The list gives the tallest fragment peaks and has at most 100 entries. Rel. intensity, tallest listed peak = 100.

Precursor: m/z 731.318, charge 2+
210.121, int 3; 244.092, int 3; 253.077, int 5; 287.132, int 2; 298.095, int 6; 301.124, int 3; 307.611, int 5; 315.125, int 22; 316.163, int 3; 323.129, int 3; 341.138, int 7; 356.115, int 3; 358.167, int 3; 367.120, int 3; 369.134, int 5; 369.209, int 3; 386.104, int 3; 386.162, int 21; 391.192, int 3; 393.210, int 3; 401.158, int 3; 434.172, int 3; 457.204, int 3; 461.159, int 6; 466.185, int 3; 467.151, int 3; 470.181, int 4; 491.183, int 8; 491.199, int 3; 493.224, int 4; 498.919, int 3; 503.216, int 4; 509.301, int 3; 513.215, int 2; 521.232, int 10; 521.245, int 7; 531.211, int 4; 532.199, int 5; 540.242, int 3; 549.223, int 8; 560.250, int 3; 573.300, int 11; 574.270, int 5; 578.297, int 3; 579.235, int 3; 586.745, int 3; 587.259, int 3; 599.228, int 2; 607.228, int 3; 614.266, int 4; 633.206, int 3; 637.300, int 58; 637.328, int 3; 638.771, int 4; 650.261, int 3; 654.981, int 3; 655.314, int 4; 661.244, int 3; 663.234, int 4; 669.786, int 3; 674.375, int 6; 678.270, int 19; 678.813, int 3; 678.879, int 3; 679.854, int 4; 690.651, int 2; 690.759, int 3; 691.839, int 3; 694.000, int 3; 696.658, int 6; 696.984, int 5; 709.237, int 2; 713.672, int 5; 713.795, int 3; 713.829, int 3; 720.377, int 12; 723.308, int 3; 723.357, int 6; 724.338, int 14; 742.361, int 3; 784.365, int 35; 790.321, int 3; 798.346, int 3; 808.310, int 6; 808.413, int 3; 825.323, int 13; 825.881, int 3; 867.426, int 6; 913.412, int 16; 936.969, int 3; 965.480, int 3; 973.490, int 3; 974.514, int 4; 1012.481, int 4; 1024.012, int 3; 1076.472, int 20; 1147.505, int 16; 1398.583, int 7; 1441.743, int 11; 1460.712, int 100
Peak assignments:
287.132,a3
298.095,b3-NH3
315.125,b3
358.167,a4
369.134,b4-NH3
386.162,b4
393.210,y3
457.204,y7²⁺
521.232,a5
531.211,b5-H2O
532.199,b5-NH3
540.242,y4
549.223,b5
573.300,y5-CH4SO
574.270,y9²⁺
637.300,y5
638.771,y10²⁺
661.244,b6-NH3
678.270,b6
784.365,y6
808.310,b7-NH3
825.323,b7
913.412,y7
1076.472,y8
1147.505,y9
Plausible peptides:
* ANEAYEFPM[Oxidation]M[Oxidation]VK | almost certain, 99%
Mods: oxidation on M9 and oxidation on M10
Elemental formula: C64H96N14O21S2
Explained intensity: 43%
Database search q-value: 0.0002
Measured neutral mass: 1460.621 Da
Order not fixed by the main ion series: A1-N2, M10-K12

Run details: Digest: trypsin.